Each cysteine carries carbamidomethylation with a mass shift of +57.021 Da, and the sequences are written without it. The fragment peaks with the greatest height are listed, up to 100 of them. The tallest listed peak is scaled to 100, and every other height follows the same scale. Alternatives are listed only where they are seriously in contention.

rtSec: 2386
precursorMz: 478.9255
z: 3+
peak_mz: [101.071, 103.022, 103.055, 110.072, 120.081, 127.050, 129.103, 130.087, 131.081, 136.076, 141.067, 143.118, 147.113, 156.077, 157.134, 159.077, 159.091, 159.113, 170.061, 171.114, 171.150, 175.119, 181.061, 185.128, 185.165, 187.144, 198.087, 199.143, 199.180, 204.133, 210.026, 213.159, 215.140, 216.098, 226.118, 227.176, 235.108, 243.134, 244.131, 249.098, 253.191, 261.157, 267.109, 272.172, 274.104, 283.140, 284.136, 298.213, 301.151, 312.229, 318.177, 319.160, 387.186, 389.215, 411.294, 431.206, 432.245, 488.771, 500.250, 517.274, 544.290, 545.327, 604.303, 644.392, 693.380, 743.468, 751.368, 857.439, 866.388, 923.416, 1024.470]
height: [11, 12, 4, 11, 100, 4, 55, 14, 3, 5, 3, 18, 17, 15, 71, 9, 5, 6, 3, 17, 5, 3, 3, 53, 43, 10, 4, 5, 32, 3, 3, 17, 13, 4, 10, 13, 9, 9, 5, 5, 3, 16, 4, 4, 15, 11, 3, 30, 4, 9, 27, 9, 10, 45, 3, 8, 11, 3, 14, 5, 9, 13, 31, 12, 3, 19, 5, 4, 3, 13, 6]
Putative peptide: ALLLTGDFSQAGNK
Confidence in the match: 0.99
Theoretical neutral mass: 1433.7514 Da | Precursor mass error: +2.2 ppm | Bond coverage: 12 of 13 | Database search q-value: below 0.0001 | Source protein: Large ribosomal subunit protein mL46 (MRPL46, Q9H2W6) | Protein positions: 236-249 | Taxon: Homo sapiens
Peak identities:
120.08  immonium F
157.13  a2
129.10  y1-H2O
185.13  b2
389.22  y4
199.18  internal-LL-CO
604.30  y6
298.21  b3
318.18  y3
147.11  y1
261.16  y2
274.10  internal-TGD
500.25  y5-NH3
130.09  y1-NH3
923.42  y9
227.18  internal-LL
215.14  internal-LT
101.07  immonium Q
187.14  internal-LT-CO
387.19  internal-LTGD
159.08  internal-TG
235.11  internal-FS
1024.47  y10
517.27  y5
751.37  y7
244.13  y2-NH3
198.09  internal-SQ-H2O
216.10  internal-SQ
301.15  y3-NH3
131.08  y2²⁺
866.39  y8
411.29  b4
141.07  internal-TG-H2O

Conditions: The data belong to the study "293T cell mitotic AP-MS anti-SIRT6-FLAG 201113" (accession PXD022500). The sample was taken from Homo sapiens. Paclitaxel-arrested 293T cells lysed, anti-FLAG immunoprecipitation, SDS-PAGE, in-gel tryptic digestion; nano-LC C18 120 min gradient, Q Exactive HF-X DDA, ion trap CID MS/MS; Sequest HT/Proteome Discoverer and SAINT scoring. Conditions of this sample: strain: HEK293T; material: cells; treatment: paclitaxel (mitotic arrest); time: mitosis; medium: DMEM with 10% fetal bovine serum; extract: anti-FLAG immunoprecipitation, in-gel digest. Peptides were produced with trypsin as the protease. Fragmentation technique: HCD.